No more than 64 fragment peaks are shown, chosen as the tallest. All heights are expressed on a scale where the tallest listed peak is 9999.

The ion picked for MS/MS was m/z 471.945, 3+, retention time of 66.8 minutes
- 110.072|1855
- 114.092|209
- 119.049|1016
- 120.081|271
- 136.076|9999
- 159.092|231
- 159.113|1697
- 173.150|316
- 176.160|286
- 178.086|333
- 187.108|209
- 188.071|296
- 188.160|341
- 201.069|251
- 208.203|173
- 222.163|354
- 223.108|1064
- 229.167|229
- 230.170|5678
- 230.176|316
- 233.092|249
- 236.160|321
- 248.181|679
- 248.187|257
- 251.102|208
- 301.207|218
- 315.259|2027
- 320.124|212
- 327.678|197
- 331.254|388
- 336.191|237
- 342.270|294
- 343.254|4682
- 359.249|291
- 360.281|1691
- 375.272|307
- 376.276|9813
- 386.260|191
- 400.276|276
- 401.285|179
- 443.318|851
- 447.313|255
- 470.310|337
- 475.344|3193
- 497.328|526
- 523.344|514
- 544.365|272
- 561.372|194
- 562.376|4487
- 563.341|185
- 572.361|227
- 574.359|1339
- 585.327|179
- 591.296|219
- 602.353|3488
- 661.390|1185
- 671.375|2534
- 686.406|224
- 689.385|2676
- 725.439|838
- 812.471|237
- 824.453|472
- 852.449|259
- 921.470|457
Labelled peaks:
- y1 +K(tmt), 376.276
- y2 +V, 475.344
- y3 +S, 562.376
- y4 +Y, 725.439
- y5 +S, 812.471
- b1 +(tmt)-I, 343.254
- b3 +QM, 602.353
- b4 +S, 689.385
- b5 +Y, 852.449
- y1-NH3, 359.249
- y3-H2O, 544.365
- b3-NH3, 585.327
- b4-H2O, 671.375
- b6-H2O, 921.470
- a1, 315.259
- a2, 443.318
- a3, 574.359
- a4, 661.390
- a5, 824.453
- int. SV-CO, 159.113
- int. SV, 187.108
- int. SY-CO, 223.108
- int. SY-H2O, 233.092
- int. SY, 251.102
- imm. Y, 136.076
- cleaved tag, 230.170
Peptide candidates: {"(tmt)-IQMSYSVK(tmt)": "99%"}
Monoisotopic mass: 1412.8103 Da; Matched intensity: 80%; Bonds covered: 6 of 7; Order not fixed by the main ion series: Q2-M3

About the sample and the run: The sample material stems from Homo sapiens. Sample details: run type: fraction series; material: cells; fraction: 6. The proteins underwent trypsin digestion. Spectra from Q Exactive HF, fragmentation method HCD.